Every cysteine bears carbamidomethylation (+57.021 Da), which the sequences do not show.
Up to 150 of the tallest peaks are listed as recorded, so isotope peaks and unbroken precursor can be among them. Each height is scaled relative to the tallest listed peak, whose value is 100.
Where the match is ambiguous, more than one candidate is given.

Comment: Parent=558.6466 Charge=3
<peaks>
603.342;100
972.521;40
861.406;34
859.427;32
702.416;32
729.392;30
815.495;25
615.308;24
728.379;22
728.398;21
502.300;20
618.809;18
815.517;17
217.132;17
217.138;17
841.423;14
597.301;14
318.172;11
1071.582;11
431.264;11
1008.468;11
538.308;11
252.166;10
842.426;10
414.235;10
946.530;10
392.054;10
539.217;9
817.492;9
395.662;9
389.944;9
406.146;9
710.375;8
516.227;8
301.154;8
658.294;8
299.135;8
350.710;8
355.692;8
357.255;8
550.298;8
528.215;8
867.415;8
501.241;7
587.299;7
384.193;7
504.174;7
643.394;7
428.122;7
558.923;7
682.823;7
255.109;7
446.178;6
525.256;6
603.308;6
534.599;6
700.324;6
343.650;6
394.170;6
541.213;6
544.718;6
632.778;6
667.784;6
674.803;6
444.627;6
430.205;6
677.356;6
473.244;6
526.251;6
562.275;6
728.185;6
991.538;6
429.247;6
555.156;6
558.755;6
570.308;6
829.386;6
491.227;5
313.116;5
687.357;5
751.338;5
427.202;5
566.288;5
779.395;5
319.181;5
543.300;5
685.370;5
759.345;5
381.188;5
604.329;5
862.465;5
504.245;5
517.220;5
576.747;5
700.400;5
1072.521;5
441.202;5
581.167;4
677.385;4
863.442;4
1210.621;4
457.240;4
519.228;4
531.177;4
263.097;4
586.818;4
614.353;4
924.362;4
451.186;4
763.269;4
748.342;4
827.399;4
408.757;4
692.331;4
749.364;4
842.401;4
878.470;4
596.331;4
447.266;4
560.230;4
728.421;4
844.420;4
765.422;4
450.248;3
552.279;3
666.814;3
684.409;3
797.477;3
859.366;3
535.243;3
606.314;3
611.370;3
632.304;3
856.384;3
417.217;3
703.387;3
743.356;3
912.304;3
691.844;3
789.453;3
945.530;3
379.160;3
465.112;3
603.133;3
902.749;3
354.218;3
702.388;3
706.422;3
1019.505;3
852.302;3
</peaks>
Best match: KGVENSLMLVTALNGK (99%)
Mods: none; Error: -0.1 ppm; Bonds covered: 9 of 15; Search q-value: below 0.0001; Source protein: Fumarate hydratase class II (fumC, Q9A6I5); Protein's organism: Caulobacter vibrioides; Measured neutral mass: 1672.918 Da
Peak identities: 603.342 = y6, 972.521 = b9, 859.427 = b8, 702.416 = y7, 815.495 = y8, 615.308 = b6, 728.398 = b7, 502.300 = y5, 841.423 = b8-H2O, 597.301 = b6-H2O, 318.172 = y3, 1071.582 = b10, 431.264 = y4, 842.426 = b8-H2O 13C, 414.235 = b4, 946.530 = y9, 710.375 = b7-H2O, 301.154 = y3-NH3, 355.692 = b7-H2O^2, 700.400 = a7, 586.818 = b11^2, 842.401 = b8-NH3, 684.409 = y7-H2O, 797.477 = y8-H2O

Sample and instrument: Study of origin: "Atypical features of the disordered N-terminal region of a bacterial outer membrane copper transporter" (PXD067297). Organism: Caulobacter vibrioides NA1000. Recorded for this sample: strain: NA1000; medium: PYE. For digestion, trypsin was used. The peptides were measured on timsTOF Pro.